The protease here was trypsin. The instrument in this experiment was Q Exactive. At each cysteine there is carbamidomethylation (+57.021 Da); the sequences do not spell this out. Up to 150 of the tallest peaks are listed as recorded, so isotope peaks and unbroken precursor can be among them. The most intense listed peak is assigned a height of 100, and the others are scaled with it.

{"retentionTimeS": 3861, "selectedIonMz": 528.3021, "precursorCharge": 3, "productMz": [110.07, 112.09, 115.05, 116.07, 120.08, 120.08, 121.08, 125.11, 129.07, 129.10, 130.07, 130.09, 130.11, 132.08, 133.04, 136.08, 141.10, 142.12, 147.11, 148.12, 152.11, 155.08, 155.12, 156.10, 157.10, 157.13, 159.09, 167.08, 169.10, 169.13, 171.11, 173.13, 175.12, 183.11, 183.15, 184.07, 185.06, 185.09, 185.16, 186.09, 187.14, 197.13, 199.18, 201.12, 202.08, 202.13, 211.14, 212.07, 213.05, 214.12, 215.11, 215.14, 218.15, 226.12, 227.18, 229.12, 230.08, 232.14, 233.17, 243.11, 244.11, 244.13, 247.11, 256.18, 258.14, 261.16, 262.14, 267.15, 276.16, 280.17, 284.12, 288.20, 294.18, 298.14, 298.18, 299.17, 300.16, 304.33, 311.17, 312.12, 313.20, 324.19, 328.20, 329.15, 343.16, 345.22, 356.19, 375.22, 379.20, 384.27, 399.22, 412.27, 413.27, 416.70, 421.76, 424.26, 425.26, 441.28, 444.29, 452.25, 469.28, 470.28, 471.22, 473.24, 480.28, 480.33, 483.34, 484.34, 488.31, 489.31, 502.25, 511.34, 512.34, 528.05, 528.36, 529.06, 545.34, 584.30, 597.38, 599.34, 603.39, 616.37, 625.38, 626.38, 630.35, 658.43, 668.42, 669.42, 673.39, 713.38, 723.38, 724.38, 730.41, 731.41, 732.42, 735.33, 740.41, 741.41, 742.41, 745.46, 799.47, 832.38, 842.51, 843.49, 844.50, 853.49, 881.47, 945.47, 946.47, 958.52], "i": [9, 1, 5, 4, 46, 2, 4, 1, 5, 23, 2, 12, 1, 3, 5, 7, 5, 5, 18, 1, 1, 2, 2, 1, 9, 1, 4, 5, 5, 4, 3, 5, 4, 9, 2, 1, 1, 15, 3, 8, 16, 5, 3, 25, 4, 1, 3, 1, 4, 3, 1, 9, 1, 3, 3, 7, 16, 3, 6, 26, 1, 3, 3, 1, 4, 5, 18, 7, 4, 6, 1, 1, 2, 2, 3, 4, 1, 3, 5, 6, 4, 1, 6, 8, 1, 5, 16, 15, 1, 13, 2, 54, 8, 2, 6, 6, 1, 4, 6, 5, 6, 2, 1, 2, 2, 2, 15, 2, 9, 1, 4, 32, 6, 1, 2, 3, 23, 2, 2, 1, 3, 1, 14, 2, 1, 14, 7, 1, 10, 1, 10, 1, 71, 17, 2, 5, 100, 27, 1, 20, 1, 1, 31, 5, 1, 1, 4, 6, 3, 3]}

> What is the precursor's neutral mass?
Subtract 1.00728 from the m/z and multiply the result by 3: 1581.884 Da.

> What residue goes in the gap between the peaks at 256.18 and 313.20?
For a gap of 57.02, the match is glycine (G), with residue mass 57.02.

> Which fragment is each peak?
y1 (147.11); y2 (262.14); y3 (375.22); y4 (488.31); y5 (616.37); y6 (673.39); y7 (730.41); y8 (843.49); y9 (958.52); b2 (256.18); b3 (313.20); b4 (412.27); b5 (511.34); b6 (625.38); b7 (740.41); b8 (853.49); y1-H2O (129.10); y1-NH3 (130.09); y2-H2O (244.13); y5-NH3 (599.34); y7-NH3 (713.38); b2-NH3++ (120.08); b7-NH3 (723.38); a4 (384.27); a5 (483.34); a6 (597.38); internal GG (115.05); internal VG (157.10); internal LG (171.11); internal GQ (186.09); internal LL-CO (199.18); internal DL-CO (201.12); internal ND-CO (202.08); internal VN (214.12); internal LL (227.18); internal DL (229.12); internal ND (230.08); internal GGQ (243.11); internal GQL (299.17); internal VND (329.15); internal NDL (343.16); internal LGGQ (356.19); immonium R-NH3 (112.09); y1-H2O 13C (130.11); y1 13C (148.12); internal DL-CO 13C (202.13); internal GGQ 13C (244.11); b4 13C (413.27); a5 13C (484.34); y4 13C (489.31); b5 13C (512.34); b6 13C (626.38); b7-NH3 13C (724.38); y7 13C (731.41); y7 13C2 (732.42); b7 13C (741.41); b7 13C2 (742.41); y8 13C (844.50)

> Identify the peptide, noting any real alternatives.
RVGVVNDLGGQLLDK (99%)
Likely co-fragmented peptide: LTPSITVLGR (2+), giving y1 (175.12); b2 (215.14); y2 (232.14); y3 (345.22); b4 (399.22); y4 (444.29); y5 (545.34); y6 (658.43); y7 (745.46); y8 (842.51)